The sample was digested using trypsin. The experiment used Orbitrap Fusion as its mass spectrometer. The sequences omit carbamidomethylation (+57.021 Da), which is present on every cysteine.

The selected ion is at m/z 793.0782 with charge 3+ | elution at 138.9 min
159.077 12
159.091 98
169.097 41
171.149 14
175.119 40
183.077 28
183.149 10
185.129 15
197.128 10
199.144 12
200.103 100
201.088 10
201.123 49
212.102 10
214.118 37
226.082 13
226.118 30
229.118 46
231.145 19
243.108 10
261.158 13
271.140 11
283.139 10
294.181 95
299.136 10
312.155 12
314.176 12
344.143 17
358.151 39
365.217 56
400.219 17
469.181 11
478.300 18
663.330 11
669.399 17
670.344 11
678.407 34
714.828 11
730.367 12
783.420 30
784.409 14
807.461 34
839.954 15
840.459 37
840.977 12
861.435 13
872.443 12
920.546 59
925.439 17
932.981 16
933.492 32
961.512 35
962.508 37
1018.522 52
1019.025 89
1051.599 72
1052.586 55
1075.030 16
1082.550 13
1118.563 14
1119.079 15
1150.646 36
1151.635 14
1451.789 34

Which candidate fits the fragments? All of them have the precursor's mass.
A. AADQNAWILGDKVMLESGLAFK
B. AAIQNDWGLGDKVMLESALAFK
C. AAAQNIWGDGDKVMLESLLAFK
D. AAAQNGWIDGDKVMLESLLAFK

Answer D: AAAQNGWIDGDKVMLESLLAFK. Matching the b and y ions to the spectrum gives 3 for A, 3 for B, 13 for C and 15 for D.

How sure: 0.99
Matched peaks: 294.181: y2 +FK, 365.217: y3 +A, 478.300: y4 +L, 678.407: y6 +SL, 807.461: y7 +E, 920.546: y8 +L, 1051.599: y9 +M, 1150.646: y10 +V, 783.420: y14++, 839.954: y15++ +I, 932.981: y16++ +W, 961.512: y17++ +G, 1018.522: y18++ +N, 1082.550: y19++ +Q, 214.118: b3 +AAA, 231.145: y4-NH3++, 185.129: int. LA, 200.103: int. AQ, 201.123: int. SL, 229.118: int. ID, 243.108: int. QN, 271.140: int. AAQ, 358.151: int. NGW, 400.219: int. GDKV, 159.091: immonium W, 1019.025: y18++ iso1